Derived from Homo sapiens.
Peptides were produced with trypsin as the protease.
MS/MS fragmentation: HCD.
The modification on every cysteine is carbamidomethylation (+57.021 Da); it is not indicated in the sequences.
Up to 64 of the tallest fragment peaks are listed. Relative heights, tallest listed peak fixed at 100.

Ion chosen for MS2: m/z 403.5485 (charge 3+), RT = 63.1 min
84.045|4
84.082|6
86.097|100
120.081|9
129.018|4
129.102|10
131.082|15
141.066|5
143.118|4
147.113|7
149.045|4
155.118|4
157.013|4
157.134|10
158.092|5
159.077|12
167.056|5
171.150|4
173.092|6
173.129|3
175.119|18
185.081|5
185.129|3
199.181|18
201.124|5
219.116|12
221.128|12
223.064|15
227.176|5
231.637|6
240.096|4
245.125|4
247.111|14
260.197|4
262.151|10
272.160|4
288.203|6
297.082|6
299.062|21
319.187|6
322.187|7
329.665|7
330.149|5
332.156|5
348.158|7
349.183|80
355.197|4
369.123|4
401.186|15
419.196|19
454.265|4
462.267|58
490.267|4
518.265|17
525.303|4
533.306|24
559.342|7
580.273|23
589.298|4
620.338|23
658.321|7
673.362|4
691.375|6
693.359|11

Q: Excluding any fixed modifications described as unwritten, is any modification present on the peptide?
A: Yes, list oxidation on M1.

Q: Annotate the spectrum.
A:
86.097 imm L/I
131.082 internal-AS-CO
141.066 internal-AS-H2O
157.134 internal-AL-CO
158.092 y1-NH3
159.077 internal-AS
173.092 internal-TA
173.129 internal-VT-CO
175.119 y1
185.129 internal-AL
201.124 internal-VT
219.116 a2
231.637 y4++
245.125 y2-NH3
247.111 b2
262.151 y2
272.160 internal-VTA
330.149 b3-H2O
332.156 y3-NH3
348.158 b3
349.183 y3
355.197 b4-CH4SO
401.186 b4-H2O
419.196 b4
454.265 b5-CH4SO
462.267 y4
490.267 a5
518.265 b5
525.303 b6-CH4SO
533.306 y5
589.298 b6
620.338 y6
658.321 b7-H2O
673.362 y7-H2O
691.375 y7

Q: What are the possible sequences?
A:
#1 M[+15.9949]VTAVASALSSR (99%)

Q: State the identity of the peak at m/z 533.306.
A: The identity of the m/z 533.306 peak is y5: the last 5 residues (ALSSR), charge 1+.

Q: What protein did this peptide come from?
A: Hemoglobin subunit gamma-1 (HBG1, P69891), residues 134 to 145.

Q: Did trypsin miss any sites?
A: Missed sites: 0.